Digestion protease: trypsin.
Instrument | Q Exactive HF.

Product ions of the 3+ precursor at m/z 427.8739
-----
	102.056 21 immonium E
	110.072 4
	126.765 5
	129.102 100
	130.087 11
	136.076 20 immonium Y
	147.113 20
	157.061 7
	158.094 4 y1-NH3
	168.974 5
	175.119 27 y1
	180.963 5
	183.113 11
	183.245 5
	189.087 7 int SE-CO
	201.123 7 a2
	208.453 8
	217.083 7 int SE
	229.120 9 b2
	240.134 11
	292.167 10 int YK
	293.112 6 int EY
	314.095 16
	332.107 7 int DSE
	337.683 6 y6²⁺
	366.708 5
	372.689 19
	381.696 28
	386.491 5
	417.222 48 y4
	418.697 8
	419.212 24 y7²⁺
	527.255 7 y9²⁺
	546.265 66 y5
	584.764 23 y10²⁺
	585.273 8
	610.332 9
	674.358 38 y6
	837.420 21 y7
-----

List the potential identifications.
LDSEYKEGGQR (99%)

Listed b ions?
b2.

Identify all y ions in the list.
y1, y4, y5, y6, y7, y9 and y10.

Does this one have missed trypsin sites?
1, after K6.

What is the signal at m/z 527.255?
m/z: 527.255 | Ion: y9²⁺ | Description: the last 9 residues (SEYKEGGQR), charge 2+